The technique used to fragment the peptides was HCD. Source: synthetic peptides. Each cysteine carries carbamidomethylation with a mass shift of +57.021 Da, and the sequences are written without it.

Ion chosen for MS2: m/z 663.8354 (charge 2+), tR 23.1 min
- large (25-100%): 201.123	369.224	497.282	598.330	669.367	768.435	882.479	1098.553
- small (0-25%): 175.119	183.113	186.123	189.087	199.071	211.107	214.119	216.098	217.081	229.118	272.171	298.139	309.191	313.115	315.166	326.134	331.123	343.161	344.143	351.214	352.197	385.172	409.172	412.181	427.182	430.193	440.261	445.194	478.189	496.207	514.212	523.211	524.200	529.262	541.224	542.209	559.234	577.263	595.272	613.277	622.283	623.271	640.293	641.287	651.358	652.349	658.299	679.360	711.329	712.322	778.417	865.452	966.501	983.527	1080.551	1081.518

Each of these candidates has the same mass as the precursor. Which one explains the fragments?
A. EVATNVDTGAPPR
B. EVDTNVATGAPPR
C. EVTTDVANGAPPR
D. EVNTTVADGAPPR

Option B, EVDTNVATGAPPR. The number of matched b and y ions is 8 for A, 16 for B, 7 for C and 8 for D.

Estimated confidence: firm
Assigned peaks: 175.119 -> y1 | 186.123 -> internal NV-28 | 189.087 -> internal DT-28 | 199.071 -> internal DT-18 | 201.123 -> a2 | 211.107 -> b2-18 | 214.119 -> internal NV | 216.098 -> internal TN | 217.081 -> internal DT | 229.118 -> b2 | 272.171 -> y2 | 313.115 -> internal DTN-18 | 315.166 -> internal TNV | 326.134 -> b3-18 | 331.123 -> internal DTN | 344.143 -> b3 | 351.214 -> y3-18 | 352.197 -> y3-17 | 369.224 -> y3 | 427.182 -> b4-18 | 430.193 -> internal VDTN | 440.261 -> y4 | 445.194 -> b4 | 497.282 -> y5 | 541.224 -> b5-18 | 542.209 -> b5-17 | 559.234 -> b5 | 598.330 -> y6 | 640.293 -> b6-18 | 651.358 -> y7-18 | 658.299 -> b6 | 669.367 -> y7 | 711.329 -> b7-18 | 768.435 -> y8 | 865.452 -> y9-17 | 882.479 -> y9 | 966.501 -> y10-17 | 983.527 -> y10 | 1080.551 -> y11-18 | 1081.518 -> y11-17 | 1098.553 -> y11